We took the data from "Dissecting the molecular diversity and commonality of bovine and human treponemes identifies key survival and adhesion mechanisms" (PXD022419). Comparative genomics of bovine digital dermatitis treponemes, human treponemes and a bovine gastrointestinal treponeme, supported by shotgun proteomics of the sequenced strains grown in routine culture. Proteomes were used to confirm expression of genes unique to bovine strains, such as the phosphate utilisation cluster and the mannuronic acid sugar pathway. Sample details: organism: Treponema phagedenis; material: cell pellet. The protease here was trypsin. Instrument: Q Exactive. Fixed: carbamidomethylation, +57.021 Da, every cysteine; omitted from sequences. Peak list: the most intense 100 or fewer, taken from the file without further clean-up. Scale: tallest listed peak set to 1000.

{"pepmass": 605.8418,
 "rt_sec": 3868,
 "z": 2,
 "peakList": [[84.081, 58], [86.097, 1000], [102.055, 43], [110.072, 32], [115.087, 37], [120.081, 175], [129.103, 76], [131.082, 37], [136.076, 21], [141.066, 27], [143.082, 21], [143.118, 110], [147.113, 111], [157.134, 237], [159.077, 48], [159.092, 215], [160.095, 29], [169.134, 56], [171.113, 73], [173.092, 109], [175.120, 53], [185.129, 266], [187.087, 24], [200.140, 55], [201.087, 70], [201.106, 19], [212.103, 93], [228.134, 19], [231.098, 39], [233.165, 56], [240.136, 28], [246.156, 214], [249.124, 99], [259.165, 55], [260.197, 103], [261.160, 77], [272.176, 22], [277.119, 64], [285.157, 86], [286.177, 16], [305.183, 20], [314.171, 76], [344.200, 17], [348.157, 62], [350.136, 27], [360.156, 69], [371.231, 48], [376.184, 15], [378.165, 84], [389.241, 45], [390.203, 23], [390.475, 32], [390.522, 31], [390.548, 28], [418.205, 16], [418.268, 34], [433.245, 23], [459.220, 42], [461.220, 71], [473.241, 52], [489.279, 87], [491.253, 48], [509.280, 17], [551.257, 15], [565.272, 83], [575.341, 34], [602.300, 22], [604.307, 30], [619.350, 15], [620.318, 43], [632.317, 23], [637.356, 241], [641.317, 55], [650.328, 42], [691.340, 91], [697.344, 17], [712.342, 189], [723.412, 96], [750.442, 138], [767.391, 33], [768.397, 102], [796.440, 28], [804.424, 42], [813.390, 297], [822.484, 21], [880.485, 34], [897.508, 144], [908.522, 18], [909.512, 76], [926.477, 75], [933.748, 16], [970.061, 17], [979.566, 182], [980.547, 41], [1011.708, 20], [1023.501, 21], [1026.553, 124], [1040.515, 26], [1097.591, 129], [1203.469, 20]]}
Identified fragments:
84.081: K-NH3 immonium
86.097: L/I immonium
102.055: E immonium
120.081: F immonium
129.103: y1-H2O
147.113: y1
157.134: a2
185.129: b2
260.197: y2
286.177: a3
314.171: b3
348.157: internal AEF
360.156: internal FTE-H2O
371.231: y3-H2O
378.165: internal FTE
389.241: y3
390.203: internal EFI
491.253: internal IFTE
509.280: internal FIFT
619.350: y5-H2O
637.356: y5
750.442: y6
804.424: b7-H2O
880.485: y7-NH3
897.508: y7
1026.553: y8
1097.591: y9
Shortlist:
1) IAEFIFTEIK: near certain, 99%
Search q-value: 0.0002 | Protein: 6-carboxy-5,6,7,8-tetrahydropterin synthase (queD, A0A0B7GTC4) | Protein positions: 85-94 | Precursor neutral mass: 1209.669 Da
Likely also present: GLNLTFFGDAR (2+), giving b2 171.113, y1 175.120, y2 246.156, b3 285.157, y4 418.205, y5 565.272, y6 712.342, y7 813.390, y8 926.477, y9 1040.515